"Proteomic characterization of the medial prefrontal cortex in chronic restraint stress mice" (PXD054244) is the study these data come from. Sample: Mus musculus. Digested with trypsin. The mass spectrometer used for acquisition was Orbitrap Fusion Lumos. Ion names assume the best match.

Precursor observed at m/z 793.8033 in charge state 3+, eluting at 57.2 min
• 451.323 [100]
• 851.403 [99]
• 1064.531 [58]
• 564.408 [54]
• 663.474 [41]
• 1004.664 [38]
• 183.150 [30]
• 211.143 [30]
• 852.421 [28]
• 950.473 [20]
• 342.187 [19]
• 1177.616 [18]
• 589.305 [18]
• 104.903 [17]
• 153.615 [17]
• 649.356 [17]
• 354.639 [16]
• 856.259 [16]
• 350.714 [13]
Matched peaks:
mz,ion
451.32,y(1)+
564.41,y(2)+
663.47,y(3)+
1004.66,y(6)+
649.36,b(3)+
851.40,b(5)+
950.47,b(6)+
1064.53,b(7)+
1177.62,b(8)+
342.19,internal-PLM
Leading candidate: [+304.2071]-NTESDVNLVVPLMVIK[+304.2071]
Confidence: 0.99
Mods: a TMTpro tag on the N-terminus and a TMTpro tag on K16 | Molecular formula: C94[13C]14H185N21[15N]4O31S | Share of listed intensity explained: 71% | Bond coverage: 9 of 15 | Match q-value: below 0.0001 | Protein match: Cap-specific mRNA (nucleoside-2'-O-)-methyltransferase 1 (Cmtr1, Q9DBC3) | Position in protein: 471-486 | Precursor neutral mass: 2378.388 Da